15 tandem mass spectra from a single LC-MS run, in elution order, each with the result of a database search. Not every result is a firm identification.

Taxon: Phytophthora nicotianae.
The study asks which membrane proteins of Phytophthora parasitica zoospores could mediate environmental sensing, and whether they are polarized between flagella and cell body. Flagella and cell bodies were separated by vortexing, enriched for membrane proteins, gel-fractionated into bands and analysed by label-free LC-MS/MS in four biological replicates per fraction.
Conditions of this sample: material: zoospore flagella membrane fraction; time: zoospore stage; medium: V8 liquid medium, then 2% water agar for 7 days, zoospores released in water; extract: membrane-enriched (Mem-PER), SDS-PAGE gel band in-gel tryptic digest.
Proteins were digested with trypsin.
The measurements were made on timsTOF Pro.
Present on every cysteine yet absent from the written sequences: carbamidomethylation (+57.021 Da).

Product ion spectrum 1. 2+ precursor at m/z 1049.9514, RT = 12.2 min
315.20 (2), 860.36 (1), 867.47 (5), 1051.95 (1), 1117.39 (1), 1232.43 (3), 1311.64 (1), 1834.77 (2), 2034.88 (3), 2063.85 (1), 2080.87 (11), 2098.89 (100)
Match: TYDTM[Oxidation]CTNNDPNNNLPAK (90%)
Measured neutral mass: 2097.888 Da
Assigned peaks: 315.20 (y3+), 867.47 (y8+), 1311.64 (y12+), 860.36 (y15++), 1834.77 (y16+), 1117.39 (b9+), 1232.43 (b10+), 2098.89 (p+)

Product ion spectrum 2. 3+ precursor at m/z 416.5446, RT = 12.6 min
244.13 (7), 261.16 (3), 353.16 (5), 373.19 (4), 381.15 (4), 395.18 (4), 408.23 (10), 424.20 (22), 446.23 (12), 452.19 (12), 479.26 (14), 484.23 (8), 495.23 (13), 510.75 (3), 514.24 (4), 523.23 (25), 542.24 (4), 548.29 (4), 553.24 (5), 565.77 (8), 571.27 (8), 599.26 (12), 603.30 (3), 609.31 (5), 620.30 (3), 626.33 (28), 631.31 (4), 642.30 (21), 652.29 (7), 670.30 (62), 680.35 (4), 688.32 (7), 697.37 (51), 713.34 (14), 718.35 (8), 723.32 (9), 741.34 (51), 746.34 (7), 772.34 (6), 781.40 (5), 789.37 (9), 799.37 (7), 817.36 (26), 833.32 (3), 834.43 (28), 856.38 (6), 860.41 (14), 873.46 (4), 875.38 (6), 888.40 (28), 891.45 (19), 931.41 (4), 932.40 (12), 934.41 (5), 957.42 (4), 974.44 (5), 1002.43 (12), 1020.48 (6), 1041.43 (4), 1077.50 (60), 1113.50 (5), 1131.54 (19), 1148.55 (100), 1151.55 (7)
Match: VAGEGHAFAFNK (99%)
Measured neutral mass: 1246.612 Da
Assigned peaks: 261.16 (y2+), 408.23 (y3+), 479.26 (y4+), 626.33 (y5+), 697.37 (y6+), 834.43 (y7+), 891.45 (y8+), 446.23 (y8++), 1020.48 (y9+), 510.75 (y9++), 1077.50 (y10+), 1148.55 (y11+), 244.13 (y2-NH3+), 609.31 (y5-NH3+), 1131.54 (y11-NH3+), 565.77 (y11-H2O++), 381.15 (internal GEGH)

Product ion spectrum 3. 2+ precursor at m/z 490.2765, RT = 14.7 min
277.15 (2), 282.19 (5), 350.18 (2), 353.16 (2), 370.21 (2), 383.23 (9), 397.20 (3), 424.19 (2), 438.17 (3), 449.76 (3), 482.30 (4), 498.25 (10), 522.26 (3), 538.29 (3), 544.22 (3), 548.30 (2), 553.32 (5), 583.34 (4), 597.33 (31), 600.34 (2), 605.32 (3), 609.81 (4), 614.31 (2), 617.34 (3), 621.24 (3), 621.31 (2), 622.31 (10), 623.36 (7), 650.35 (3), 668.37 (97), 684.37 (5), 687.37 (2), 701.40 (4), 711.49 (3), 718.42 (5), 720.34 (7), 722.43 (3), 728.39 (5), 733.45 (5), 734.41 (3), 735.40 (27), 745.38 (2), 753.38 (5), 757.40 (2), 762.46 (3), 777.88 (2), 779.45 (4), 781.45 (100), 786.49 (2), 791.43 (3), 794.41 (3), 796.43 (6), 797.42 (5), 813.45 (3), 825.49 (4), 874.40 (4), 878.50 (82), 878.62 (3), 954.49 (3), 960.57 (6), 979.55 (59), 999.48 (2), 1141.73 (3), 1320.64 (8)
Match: TPLAVTYSK (99%)
Measured neutral mass: 978.538 Da
Assigned peaks: 397.20 (y3+), 498.25 (y4+), 597.33 (y5+), 668.37 (y6+), 781.45 (y7+), 878.50 (y8+), 383.23 (b4+), 482.30 (b5+), 583.34 (b6+), 650.35 (y6-H2O+), 728.39 (b7-H2O+), 979.55 (p+)

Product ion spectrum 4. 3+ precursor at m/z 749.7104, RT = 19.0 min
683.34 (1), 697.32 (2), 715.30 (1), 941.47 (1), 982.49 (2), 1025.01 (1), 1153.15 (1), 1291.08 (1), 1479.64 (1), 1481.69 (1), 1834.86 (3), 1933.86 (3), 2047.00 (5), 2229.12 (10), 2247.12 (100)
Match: SILVYKDDEDKSINLDDHK (60%); alternatively other (40%)
Measured neutral mass: 2246.109 Da
Assigned peaks: 941.47 (y8+), 1834.86 (y15+), 2047.00 (y17+), 982.49 (b17++), 2247.12 (p+)

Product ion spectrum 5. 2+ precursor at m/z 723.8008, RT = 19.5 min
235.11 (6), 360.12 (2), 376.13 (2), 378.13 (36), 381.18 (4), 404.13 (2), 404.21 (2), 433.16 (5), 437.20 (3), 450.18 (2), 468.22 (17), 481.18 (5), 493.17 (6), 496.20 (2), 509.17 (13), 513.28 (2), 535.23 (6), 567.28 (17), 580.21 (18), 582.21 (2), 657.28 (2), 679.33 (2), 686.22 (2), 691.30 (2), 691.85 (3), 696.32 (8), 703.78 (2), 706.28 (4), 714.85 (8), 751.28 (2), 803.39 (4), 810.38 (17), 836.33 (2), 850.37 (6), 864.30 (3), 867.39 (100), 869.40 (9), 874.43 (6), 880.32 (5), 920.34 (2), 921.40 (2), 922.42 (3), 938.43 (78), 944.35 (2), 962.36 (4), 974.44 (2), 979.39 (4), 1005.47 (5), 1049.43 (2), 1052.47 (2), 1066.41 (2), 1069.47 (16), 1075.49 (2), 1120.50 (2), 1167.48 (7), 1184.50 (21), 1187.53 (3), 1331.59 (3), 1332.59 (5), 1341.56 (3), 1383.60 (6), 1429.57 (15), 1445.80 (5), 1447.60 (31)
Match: DFDMAGNEVSM[Oxidation]SK (99%)
Measured neutral mass: 1445.587 Da
Assigned peaks: 381.18 (y3+), 468.22 (y4+), 567.28 (y5+), 696.32 (y6+), 810.38 (y7+), 867.39 (y8+), 938.43 (y9+), 1069.47 (y10+), 535.23 (y10++), 1184.50 (y11+), 378.13 (b3+), 509.17 (b4+), 580.21 (b5+), 751.28 (b7+), 880.32 (b8+), 979.39 (b9+), 1066.41 (b10+), 404.21 (y4-CH4SO+), 803.39 (y8-CH4SO+), 850.37 (y8-NH3+), 874.43 (y9-CH4SO+), 921.40 (y9-NH3+), 1005.47 (y10-CH4SO+), 1120.50 (y11-CH4SO+), 1167.48 (y11-NH3+), 657.28 (y12-H2O++), 360.12 (b3-H2O+), 962.36 (b9-NH3+), 235.11 (a2+), 481.18 (a4+)

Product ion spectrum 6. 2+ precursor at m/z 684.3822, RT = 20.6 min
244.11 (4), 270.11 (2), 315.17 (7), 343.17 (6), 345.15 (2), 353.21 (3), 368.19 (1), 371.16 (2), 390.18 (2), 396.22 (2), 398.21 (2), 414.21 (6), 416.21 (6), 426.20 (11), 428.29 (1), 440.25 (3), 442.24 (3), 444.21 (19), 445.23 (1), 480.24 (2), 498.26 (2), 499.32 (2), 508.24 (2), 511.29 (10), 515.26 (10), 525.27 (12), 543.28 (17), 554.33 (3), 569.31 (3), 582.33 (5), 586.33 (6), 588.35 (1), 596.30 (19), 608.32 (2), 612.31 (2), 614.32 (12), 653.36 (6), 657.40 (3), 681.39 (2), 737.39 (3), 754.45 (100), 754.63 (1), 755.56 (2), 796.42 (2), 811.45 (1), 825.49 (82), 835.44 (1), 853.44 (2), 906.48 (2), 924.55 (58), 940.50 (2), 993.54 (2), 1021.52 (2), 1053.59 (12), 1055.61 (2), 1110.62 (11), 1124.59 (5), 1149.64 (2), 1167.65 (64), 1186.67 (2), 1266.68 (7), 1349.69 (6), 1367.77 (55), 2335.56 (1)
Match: TVGGEVAPASALAPK (99%)
Source protein: 60S ribosomal protein L12 (AM587_10011388, W2JZT4)
Measured neutral mass: 1366.750 Da
Assigned peaks: 428.29 (y4+), 499.32 (y5+), 657.40 (y7+), 754.45 (y8+), 825.49 (y9+), 924.55 (y10+), 1053.59 (y11+), 1110.62 (y12+), 1167.65 (y13+), 315.17 (b4+), 444.21 (b5+), 543.28 (b6+), 614.32 (b7+), 1124.59 (b13+), 1149.64 (y13-H2O+), 426.20 (b5-H2O+), 525.27 (b6-H2O+), 596.30 (b7-H2O+), 1367.77 (p+), 440.25 (internal PASAL), 511.29 (internal PASALA)

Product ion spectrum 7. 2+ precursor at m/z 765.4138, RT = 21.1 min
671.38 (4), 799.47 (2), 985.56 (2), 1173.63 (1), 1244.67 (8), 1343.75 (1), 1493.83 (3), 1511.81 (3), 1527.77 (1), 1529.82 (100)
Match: WVASTWKPAAEVGK (90%)
Measured neutral mass: 1528.813 Da
Assigned peaks: 671.38 (y7+), 799.47 (y8+), 985.56 (y9+), 1173.63 (y11+), 1244.67 (y12+), 1343.75 (y13+), 1529.82 (p+)

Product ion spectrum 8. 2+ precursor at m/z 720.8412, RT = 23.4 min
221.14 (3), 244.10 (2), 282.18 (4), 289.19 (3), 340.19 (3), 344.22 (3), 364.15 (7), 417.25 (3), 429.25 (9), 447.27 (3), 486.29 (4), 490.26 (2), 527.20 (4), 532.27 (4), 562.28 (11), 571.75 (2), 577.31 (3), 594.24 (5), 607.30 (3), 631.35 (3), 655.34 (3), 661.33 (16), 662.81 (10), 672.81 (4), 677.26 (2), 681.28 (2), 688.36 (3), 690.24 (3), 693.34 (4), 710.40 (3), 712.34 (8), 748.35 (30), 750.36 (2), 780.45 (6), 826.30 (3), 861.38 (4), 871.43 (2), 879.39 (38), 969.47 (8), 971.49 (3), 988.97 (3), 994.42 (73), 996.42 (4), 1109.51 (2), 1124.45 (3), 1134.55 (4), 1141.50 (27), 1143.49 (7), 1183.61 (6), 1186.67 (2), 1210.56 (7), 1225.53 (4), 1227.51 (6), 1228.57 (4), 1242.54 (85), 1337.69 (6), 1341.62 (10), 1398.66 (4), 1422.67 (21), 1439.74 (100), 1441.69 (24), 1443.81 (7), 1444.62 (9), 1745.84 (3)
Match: VVTFDMSEDAGAAK (99%)
Measured neutral mass: 1439.668 Da
Assigned peaks: 289.19 (y3+), 417.25 (y5+), 532.27 (y6+), 661.33 (y7+), 748.35 (y8+), 879.39 (y9+), 994.42 (y10+), 1141.50 (y11+), 1242.54 (y12+), 1341.62 (y13+), 447.27 (b4+), 562.28 (b5+), 693.34 (b6+), 861.38 (y9-H2O+), 1124.45 (y11-NH3+), 282.18 (b3-H2O+), 429.25 (b4-H2O+), 244.10 (internal DAG), 364.15 (internal TFD)

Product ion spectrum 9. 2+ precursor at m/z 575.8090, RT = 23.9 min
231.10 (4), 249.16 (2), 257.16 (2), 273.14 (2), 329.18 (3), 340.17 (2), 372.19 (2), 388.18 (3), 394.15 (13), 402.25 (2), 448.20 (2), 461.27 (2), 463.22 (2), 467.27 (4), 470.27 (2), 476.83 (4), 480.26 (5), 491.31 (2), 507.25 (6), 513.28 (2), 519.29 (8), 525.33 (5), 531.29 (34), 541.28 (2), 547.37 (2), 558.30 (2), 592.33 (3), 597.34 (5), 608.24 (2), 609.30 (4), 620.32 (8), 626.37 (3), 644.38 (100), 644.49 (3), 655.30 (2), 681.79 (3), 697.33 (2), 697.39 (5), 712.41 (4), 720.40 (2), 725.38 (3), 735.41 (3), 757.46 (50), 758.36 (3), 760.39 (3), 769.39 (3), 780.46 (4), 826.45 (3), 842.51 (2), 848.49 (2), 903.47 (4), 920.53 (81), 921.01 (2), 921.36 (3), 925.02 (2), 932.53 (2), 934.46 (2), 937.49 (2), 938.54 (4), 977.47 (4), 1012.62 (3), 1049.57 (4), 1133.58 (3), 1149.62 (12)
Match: TEYILEQVR (99%)
Measured neutral mass: 1149.603 Da
Assigned peaks: 402.25 (y3+), 531.29 (y4+), 644.38 (y5+), 757.46 (y6+), 920.53 (y7+), 1049.57 (y8+), 231.10 (b2+), 507.25 (b4+), 620.32 (b5+), 257.16 (y2-NH3+), 513.28 (y4-H2O+), 626.37 (y5-H2O+), 592.33 (a5+)

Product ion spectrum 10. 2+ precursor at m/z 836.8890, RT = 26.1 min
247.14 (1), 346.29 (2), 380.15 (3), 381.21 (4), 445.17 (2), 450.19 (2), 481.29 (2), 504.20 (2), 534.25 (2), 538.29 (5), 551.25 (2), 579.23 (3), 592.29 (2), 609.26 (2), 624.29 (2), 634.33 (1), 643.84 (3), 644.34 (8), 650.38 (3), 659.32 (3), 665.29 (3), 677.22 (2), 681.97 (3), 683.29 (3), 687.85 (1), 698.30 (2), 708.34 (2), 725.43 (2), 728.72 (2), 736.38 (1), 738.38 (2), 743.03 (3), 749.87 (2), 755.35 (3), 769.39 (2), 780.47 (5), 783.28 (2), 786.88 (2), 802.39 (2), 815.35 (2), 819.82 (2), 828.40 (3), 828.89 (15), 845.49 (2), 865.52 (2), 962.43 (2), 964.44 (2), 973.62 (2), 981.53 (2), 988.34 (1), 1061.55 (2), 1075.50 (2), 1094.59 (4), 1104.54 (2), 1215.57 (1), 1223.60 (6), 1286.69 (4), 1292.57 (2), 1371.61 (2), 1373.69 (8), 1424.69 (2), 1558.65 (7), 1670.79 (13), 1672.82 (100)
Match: unassigned
Measured neutral mass: 1671.763 Da

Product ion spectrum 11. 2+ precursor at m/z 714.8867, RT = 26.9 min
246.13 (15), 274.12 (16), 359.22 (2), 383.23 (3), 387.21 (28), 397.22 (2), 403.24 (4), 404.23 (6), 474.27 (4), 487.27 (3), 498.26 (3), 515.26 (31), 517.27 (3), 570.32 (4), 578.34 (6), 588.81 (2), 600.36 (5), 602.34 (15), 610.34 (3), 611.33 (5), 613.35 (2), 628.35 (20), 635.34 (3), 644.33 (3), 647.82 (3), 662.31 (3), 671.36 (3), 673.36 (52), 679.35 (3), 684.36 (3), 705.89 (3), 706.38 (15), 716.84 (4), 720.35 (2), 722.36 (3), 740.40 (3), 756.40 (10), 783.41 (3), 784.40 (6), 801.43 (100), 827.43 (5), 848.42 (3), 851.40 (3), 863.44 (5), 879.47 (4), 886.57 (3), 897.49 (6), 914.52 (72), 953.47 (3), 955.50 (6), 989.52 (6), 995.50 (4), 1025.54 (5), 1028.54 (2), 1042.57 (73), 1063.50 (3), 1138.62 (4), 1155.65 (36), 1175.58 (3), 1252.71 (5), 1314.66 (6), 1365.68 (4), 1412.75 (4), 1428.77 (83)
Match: CLLQIQAQAVER (99%)
Measured neutral mass: 1427.759 Da
Assigned peaks: 403.24 (y3+), 474.27 (y4+), 602.34 (y5+), 673.36 (y6+), 801.43 (y7+), 914.52 (y8+), 1042.57 (y9+), 1155.65 (y10+), 578.34 (y10++), 274.12 (b2+), 387.21 (b3+), 515.26 (b4+), 628.35 (b5+), 756.40 (b6+), 827.43 (b7+), 955.50 (b8+), 783.41 (y7-H2O+), 784.40 (y7-NH3+), 897.49 (y8-NH3+), 1025.54 (y9-NH3+), 1138.62 (y10-NH3+), 610.34 (b5-H2O+), 611.33 (b5-NH3+), 359.22 (a3+), 487.27 (a4+), 600.36 (a5+), 705.89 (p-H2O++), 706.38 (p-NH3++), 1428.77 (p+)

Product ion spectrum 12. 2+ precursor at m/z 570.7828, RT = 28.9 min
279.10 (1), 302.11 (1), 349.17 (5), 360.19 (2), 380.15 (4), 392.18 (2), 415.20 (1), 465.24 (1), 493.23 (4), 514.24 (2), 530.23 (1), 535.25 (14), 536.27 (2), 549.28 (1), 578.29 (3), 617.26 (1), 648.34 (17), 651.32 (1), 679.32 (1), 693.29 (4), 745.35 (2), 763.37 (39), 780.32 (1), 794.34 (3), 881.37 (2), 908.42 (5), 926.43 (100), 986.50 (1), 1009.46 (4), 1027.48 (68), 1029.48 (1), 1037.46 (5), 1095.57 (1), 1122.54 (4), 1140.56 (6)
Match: ITYDLWDSK (99%)
Measured neutral mass: 1139.551 Da
Assigned peaks: 349.17 (y3+), 535.25 (y4+), 648.34 (y5+), 763.37 (y6+), 926.43 (y7+), 1027.48 (y8+), 514.24 (y8++), 493.23 (b4+), 745.35 (y6-H2O+), 908.42 (y7-H2O+), 1009.46 (y8-H2O+), 360.19 (b3-H2O+), 1140.56 (p+), 279.10 (internal YD), 302.11 (internal WD), 380.15 (internal TYD), 392.18 (internal YDL), 415.20 (internal DLW), 530.23 (internal DLWD)

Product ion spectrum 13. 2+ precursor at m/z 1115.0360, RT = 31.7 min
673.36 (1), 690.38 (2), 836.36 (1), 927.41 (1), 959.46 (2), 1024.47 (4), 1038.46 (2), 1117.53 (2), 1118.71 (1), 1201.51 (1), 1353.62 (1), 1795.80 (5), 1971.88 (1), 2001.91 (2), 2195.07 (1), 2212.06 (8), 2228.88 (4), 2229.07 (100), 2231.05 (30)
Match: ILSYNVWNTNPSSDVYGSGR (60%); alternatively other (40%)
Measured neutral mass: 2228.057 Da
Assigned peaks: 927.41 (y9+), 1024.47 (y10+), 1353.62 (y13+), 690.38 (b6+), 673.36 (b6-NH3+)

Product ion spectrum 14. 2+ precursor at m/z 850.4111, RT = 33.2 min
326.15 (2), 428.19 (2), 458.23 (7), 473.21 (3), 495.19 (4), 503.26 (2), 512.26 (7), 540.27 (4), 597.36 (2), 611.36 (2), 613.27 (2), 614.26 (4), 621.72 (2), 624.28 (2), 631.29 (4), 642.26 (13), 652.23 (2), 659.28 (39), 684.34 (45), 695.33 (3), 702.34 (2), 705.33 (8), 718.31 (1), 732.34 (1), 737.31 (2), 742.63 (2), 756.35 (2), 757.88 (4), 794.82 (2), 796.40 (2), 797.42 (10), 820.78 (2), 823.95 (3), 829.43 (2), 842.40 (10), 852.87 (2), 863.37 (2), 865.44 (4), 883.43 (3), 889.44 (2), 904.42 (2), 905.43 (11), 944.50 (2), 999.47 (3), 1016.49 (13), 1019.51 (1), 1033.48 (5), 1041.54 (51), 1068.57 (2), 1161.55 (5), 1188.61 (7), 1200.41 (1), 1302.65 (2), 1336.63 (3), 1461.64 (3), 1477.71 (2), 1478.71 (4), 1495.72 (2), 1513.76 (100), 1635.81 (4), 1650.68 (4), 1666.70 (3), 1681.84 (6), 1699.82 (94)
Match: GEPNNFPFLPEPADR (99%)
Measured neutral mass: 1698.808 Da
Assigned peaks: 458.23 (y4+), 684.34 (y6+), 797.42 (y7+), 944.50 (y8+), 1041.54 (y9+), 1188.61 (y10+), 1302.65 (y11+), 1513.76 (y13+), 659.28 (b6+), 1016.49 (b9+), 512.26 (y9-H2O++), 1495.72 (y13-H2O+), 495.19 (b5-NH3+), 642.26 (b6-NH3+), 999.47 (b9-NH3+), 631.29 (a6+), 1699.82 (p+), 473.21 (internal PNNF)

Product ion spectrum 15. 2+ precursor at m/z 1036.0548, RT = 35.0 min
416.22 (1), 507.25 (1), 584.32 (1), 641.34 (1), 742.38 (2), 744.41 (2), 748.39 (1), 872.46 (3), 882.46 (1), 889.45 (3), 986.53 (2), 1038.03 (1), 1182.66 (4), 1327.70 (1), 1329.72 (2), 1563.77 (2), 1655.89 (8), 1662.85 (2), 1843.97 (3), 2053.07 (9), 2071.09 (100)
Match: VQTSPAGTFPVELGPAVAAMK (90%)
Measured neutral mass: 2070.095 Da
Assigned peaks: 744.41 (y8+), 986.53 (y10+), 1182.66 (y12+), 1329.72 (y13+), 1655.89 (y17+), 1843.97 (y19+), 416.22 (b4+), 584.32 (b6+), 641.34 (b7+), 742.38 (b8+), 889.45 (b9+), 1327.70 (b13+), 2071.09 (p+)